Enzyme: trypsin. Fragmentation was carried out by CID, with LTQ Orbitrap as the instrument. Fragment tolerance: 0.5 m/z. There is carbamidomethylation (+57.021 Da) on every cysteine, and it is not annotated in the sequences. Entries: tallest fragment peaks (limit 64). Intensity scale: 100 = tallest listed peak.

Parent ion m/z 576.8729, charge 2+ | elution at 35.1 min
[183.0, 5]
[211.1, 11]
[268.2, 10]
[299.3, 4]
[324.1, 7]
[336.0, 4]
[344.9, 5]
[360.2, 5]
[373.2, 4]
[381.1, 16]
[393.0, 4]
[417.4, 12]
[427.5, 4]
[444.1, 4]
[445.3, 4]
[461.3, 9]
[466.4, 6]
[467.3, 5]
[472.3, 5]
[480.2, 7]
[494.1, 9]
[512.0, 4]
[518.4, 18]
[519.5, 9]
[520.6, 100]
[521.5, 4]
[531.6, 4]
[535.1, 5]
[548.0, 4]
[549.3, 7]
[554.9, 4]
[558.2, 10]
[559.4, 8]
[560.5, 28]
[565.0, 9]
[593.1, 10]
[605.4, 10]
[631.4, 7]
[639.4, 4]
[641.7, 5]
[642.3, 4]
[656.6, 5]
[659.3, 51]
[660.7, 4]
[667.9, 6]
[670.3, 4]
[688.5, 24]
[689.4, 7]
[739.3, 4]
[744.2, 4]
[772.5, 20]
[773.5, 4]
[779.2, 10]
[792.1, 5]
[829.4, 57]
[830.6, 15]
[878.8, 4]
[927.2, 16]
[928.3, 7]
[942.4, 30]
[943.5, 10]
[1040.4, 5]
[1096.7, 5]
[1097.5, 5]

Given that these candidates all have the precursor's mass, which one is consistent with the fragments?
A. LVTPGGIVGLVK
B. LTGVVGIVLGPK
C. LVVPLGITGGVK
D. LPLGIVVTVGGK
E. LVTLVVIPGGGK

Answer: D (LPLGIVVTVGGK).

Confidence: high
Peak annotations:
  520.6 y11++
  829.4 y9
  659.3 y7
  942.4 y10
  560.5 y6
  772.5 y8
  381.1 b4
  830.6 y9 isotope
  211.1 b2
  593.1 b6
  943.5 y10 isotope
  461.3 y5
  494.1 b5
  324.1 b3
  466.4 a5
  183.0 a2
  360.2 y4
  773.5 y8 isotope
  642.3 y7-NH3
  444.1 y5-NH3